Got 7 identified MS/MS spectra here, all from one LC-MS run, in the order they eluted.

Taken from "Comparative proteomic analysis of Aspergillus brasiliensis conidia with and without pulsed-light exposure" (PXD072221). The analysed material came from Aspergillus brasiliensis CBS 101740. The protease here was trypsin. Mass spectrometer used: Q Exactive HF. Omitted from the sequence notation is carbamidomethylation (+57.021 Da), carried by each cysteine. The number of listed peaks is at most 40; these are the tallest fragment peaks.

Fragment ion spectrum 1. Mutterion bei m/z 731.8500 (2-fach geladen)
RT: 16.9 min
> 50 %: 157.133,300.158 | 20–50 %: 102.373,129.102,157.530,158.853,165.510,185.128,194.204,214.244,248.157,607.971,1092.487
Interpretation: ALDADEEEDKVTK
Est. probability: 90%
Precursor error: +1.3 ppm; From protein: Eukaryotic translation initiation factor 3 subunit D (ASPBRDRAFT_198517, A0A1L9UB42); Protein's organism: Aspergillus brasiliensis; Measured neutral mass: 1461.685 Da; Order taken from the database: A1-L2, D5-V11, T12-K13
Fragment ions: y2 (248.157); y9 (1092.487); b2 (185.128); b3 (300.158); y1-H2O (129.102); a2 (157.133)

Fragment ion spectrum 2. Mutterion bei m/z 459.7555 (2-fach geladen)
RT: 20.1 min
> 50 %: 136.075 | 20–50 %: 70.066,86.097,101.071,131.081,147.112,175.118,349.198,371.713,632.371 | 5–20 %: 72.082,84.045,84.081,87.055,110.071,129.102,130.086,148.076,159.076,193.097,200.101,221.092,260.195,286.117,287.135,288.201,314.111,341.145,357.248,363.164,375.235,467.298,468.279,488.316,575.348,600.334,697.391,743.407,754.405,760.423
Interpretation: SAQGSLSLR
Est. probability: 99%
Precursor error: +3.7 ppm; From protein: Eukaryotic translation initiation factor 3 subunit H (ASPBRDRAFT_41745, A0A1L9UQF6); Protein's organism: Aspergillus brasiliensis; Measured neutral mass: 917.496 Da; Order taken from the database: S1-A2
Fragment ions: y1 (175.118); y2 (288.201); y3 (375.235); y4 (488.316); y5 (575.348); y6 (632.371); y7 (760.423); b2 (159.076); b3 (287.135); y7-NH3 (743.407); y7-H2O 2+ (371.713); a2 (131.081); immonium Q-NH3 (84.045); immonium L/I (86.097); immonium Q (101.071)

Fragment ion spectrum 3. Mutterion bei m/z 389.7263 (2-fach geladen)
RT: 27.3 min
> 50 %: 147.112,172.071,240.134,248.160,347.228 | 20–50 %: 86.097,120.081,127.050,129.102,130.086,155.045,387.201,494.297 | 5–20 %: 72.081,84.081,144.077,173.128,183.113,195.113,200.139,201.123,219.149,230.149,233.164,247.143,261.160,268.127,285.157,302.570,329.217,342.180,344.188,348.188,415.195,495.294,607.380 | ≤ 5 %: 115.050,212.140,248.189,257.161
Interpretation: GNLFVTK
Est. probability: 99%
Precursor error: -0.6 ppm; From protein: LTD domain-containing protein (ASPBRDRAFT_61553, A0A1L9V2F2); Protein's organism: Aspergillus brasiliensis; Measured neutral mass: 777.438 Da; Order taken from the database: G1-N2
Fragment ions: y1 (147.112); y2 (248.160); y3 (347.228); y4 (494.297); y5 (607.380); b2 (172.071); b3 (285.157); y1-H2O (129.102); y1-NH3 (130.086); y2-H2O (230.149); y3-H2O (329.217); b2-NH3 (155.045); b3-NH3 (268.127); b4-NH3 (415.195); a2 (144.077); a3 (257.161); VT-CO internal (173.128); VT-H2O internal (183.113); VT internal (201.123); FV-CO internal (219.149); LF-CO internal (233.164); FV internal (247.143); LF internal (261.160); immonium V (72.081); immonium K-NH3 (84.081); immonium L/I (86.097); immonium F (120.081)

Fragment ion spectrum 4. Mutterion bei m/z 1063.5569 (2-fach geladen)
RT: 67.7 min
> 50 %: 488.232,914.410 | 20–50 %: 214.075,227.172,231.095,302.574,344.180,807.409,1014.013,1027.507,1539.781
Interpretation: VPYGDVNLLKLPDDVPDEK
Est. probability: 90%
Precursor error: +2.3 ppm; From protein: Alcohol dehydrogenase-like N-terminal domain-containing protein (ASPBRDRAFT_45633, A0A1L9UCB3); Protein's organism: Aspergillus brasiliensis; Measured neutral mass: 2125.099 Da; Order taken from the database: P2-K10, P12-D14, P16-K19
Fragment ions: y4 (488.232); y8 (914.410); y9 (1027.507); y18 2+ (1014.013); b14 (1539.781); LL internal (227.172)

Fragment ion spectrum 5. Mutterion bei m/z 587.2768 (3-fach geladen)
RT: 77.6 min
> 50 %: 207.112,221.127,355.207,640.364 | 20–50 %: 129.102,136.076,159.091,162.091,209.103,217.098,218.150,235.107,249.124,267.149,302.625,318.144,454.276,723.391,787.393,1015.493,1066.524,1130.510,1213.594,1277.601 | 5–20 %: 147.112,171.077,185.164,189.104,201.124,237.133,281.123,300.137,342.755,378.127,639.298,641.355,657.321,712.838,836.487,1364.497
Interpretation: FSTFFDDLM[Oxidation]WVHAK
Est. probability: 99%
Precursor error: +0.6 ppm; From protein: Cholesterol oxidase (ASPBRDRAFT_204420, A0A1L9URA2); Protein's organism: Aspergillus brasiliensis; Measured neutral mass: 1758.809 Da; Order taken from the database: F1-S2, D7-L8
Fragment ions: y1 (147.112); y2 (218.150); y3 (355.207); y4 (454.276); y5 (640.364); y6 (787.393); y8 (1015.493); y9 (1130.510); y10 (1277.601); y10 2+ (639.298); y11 2+ (712.838); b2 (235.107); y1-H2O (129.102); y2-NH3 (201.124); y6-CH4SO (723.391); y9-CH4SO (1066.524); y10-CH4SO (1213.594); b2-H2O (217.098); b3-H2O (318.144); a2 (207.112); HA internal (209.103); TF-CO internal (221.127); VH internal (237.133); TF internal (249.124); FDD internal (378.127); immonium W (159.091)

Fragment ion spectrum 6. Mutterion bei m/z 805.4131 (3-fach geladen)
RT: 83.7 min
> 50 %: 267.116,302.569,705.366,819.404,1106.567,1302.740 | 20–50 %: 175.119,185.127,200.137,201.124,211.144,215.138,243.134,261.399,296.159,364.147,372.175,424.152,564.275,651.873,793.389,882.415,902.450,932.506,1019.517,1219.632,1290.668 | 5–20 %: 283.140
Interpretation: ELAAEDPVVEAAISSINPAAYQR
Est. probability: 90%
Precursor error: +2.0 ppm; From protein: MICOS complex subunit MIC60 (ASPBRDRAFT_75860, A0A1L9UHW4); Protein's organism: Aspergillus brasiliensis; Measured neutral mass: 2413.217 Da; Order taken from the database: E1-L2, A3-A11, P18-Q22
Fragment ions: y1 (175.119); y6 (705.366); y7 (819.404); y8 (932.506); y9 (1019.517); y10 (1106.567); y11 (1219.632); y12 (1290.668); b2 (243.134); b3-H2O (296.159); a2 (215.138); LA internal (185.127); IS internal (201.124); NPA internal (283.140)

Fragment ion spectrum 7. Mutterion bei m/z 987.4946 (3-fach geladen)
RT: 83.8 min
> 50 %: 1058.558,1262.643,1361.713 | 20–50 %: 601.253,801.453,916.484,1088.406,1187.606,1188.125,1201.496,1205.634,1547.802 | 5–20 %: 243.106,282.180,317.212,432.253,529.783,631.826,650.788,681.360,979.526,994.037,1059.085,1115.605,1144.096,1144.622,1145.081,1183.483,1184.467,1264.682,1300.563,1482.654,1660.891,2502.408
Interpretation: IGGDDESGDGANIVLSVVGFAADGQALKER
Est. probability: 99%
Precursor error: +3.3 ppm; From protein: Uncharacterized protein (ASPBRDRAFT_197465, A0A1L9UGI8); Protein's organism: Aspergillus brasiliensis; Measured neutral mass: 2959.462 Da; Order taken from the database: I1-E6, D9-A11, S16-V17, G24-L27, K28-R30
Fragment ions: y3 (432.253); y7 (801.453); y8 (916.484); y10 (1058.558); y10 2+ (529.783); y11 (1205.634); y12 (1262.643); y12 2+ (631.826); y13 (1361.713); y13 2+ (681.360); y15 (1547.802); y16 (1660.891); y19 2+ (994.037); y22 2+ (1115.605); y23 2+ (1144.096); y24 2+ (1187.606); b12 (1088.406); b13 (1201.496); b14 (1300.563); b13-H2O (1183.483); b13-NH3 (1184.467); b16-H2O (1482.654); GAN internal (243.106)